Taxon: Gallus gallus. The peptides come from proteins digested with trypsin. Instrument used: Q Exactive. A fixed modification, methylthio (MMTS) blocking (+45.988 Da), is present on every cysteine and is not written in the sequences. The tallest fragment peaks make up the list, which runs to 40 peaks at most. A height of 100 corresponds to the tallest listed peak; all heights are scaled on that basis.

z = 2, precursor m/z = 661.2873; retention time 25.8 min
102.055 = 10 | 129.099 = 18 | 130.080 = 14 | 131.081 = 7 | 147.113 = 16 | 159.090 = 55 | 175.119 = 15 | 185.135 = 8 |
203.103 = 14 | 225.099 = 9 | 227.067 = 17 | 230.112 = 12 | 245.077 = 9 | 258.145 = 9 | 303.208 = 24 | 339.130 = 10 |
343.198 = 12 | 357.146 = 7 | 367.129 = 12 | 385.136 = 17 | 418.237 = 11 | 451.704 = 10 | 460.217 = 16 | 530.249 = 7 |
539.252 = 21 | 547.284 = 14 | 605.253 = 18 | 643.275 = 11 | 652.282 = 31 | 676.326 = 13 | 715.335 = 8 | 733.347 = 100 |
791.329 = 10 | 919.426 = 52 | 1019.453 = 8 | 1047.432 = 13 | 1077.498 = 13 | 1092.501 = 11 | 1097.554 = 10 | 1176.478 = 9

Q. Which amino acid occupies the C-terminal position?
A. Lysine, i.e. K.

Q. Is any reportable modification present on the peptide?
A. None.

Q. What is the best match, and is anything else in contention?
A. EDGTWGEEDRK 99%

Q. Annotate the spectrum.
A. y6 (733.347), imm W (159.090), y7 (919.426), prec-18^2+ (652.282), y9^2+ (539.252), b2-18 (227.067), b4-18 (385.136), y7^2+ (460.217), y1 (147.113), y4 (547.284), y9 (1077.498), y5 (676.326), y3 (418.237), y7-17^2+ (451.704), a1 (102.055), b2 (245.077), y6-18 (715.335)

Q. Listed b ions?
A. b2.

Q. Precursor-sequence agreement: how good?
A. The theoretical value, m/z 661.2864, yields a relative error of +1.4 ppm.

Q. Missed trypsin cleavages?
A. Yes, 1: after R10.

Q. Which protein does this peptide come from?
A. 16 kDa beta-galactoside-binding lectin (P23668), residues 65 to 75; number of other genes with the same peptide: 1.